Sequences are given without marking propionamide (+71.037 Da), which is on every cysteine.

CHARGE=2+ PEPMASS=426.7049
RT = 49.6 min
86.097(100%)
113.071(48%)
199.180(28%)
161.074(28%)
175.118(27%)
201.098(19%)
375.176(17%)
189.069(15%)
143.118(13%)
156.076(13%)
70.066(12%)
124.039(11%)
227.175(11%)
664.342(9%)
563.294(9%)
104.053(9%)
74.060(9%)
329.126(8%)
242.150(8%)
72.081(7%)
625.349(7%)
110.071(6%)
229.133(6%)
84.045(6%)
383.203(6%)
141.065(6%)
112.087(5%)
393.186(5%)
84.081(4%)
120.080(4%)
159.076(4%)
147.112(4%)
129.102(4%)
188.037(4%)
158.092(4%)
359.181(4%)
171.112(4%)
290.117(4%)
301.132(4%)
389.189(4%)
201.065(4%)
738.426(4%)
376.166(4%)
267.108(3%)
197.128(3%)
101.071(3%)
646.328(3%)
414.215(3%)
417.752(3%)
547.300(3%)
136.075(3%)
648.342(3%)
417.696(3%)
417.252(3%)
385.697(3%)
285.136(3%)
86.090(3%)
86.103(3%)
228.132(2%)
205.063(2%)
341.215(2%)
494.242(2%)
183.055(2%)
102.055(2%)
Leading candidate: GMTGIW[Dioxidation]R
Certainty: 90%
Other candidates: n/a
Theoretical neutral mass: 851.3960 Da
Precursor error: -0.8 ppm
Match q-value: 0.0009
Organism: Bos taurus
Fragment annotation:
- y1, 175.118
- y2, 393.186
- y4, 563.294
- y5, 664.342
- b2, 189.069
- b3, 290.117
- y1-NH3, 158.092
- y2-H2O, 375.176
- y5-H2O, 646.328
- y6-H2O++, 389.189
- b4-H2O, 329.126
- a2, 161.074
- p-H2O++, 417.696
- TG-H2O internal, 141.065
- GI-CO internal, 143.118
- TG internal, 159.076
- GI internal, 171.112
- imm T, 74.060
- imm L/I, 86.097
- imm M, 104.053
- imm R-NH3, 112.087

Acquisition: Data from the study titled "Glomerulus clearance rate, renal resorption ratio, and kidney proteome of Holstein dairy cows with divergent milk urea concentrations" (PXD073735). Sample origin: Bos taurus. Experimental condition: strain: German Holstein; material: kidney cortex and medulla; medium: total mixed ration, 15% crude protein. The peptides result from digestion with trypsin. Which instrument? Q Exactive HF.